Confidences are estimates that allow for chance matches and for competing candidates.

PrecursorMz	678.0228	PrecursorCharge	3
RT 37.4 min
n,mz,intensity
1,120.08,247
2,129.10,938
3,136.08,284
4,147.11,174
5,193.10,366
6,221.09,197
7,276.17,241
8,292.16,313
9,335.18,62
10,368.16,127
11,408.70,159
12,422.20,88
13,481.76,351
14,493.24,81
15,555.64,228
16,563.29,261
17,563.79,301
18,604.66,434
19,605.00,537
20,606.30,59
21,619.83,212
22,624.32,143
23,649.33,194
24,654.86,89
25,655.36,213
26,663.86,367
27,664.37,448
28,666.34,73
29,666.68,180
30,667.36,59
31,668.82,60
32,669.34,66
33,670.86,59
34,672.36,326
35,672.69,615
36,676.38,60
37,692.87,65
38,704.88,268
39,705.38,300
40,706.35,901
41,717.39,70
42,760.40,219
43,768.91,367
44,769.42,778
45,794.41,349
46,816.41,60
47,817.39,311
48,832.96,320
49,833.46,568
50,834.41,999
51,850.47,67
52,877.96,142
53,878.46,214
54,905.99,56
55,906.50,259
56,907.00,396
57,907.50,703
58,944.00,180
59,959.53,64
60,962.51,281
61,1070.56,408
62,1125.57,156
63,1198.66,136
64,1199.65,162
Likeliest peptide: GYFKQGIIYKQGGVASGMK (0.90)
Molecular formula: C93H146N24O25S; Error: -7.2 ppm; Explained intensity: 84%; Bond coverage: 16 of 18; Source protein: Advillin (AVIL, O75366); Protein positions: 106-124; Order not fixed by the main ion series: G1-Y2, G13-V14
Fragment assignments: 147.11 -> y1 | 335.18 -> y3 | 422.20 -> y4 | 493.24 -> y5 | 649.33 -> y7 | 706.35 -> y8 | 834.41 -> y9 | 962.51 -> y10 | 481.76 -> y10++ | 1125.57 -> y11 | 563.29 -> y11++ | 619.83 -> y12++ | 676.38 -> y13++ | 704.88 -> y14++ | 768.91 -> y15++ | 832.96 -> y16++ | 555.64 -> y16+++ | 906.50 -> y17++ | 604.66 -> y17+++ | 221.09 -> b2 | 368.16 -> b3 | 624.32 -> b5 | 794.41 -> b7 | 907.50 -> b8 | 1070.56 -> b9 | 1198.66 -> b10 | 663.86 -> b11++ | 877.96 -> b17++ | 129.10 -> y1-H2O | 816.41 -> y9-H2O | 817.39 -> y9-NH3 | 408.70 -> y9-H2O++ | 667.36 -> y13-H2O++ | 760.40 -> y15-NH3++ | 606.30 -> b5-H2O | 654.86 -> b11-H2O++ | 655.36 -> b11-NH3++ | 193.10 -> a2 | 672.36 -> parent-NH3+++ | 276.17 -> int(FK) | 292.16 -> int(YK) | 120.08 -> imm F | 136.08 -> imm Y | 563.79 -> y11++ 13C | 605.00 -> y17+++ 13C | 664.37 -> b11++ 13C | 833.46 -> y16++ 13C | 878.46 -> b17++ 13C | 907.00 -> y17++ 13C

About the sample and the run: Species sampled: Homo sapiens. The enzyme used for digestion was trypsin. MS/MS fragmentation: HCD.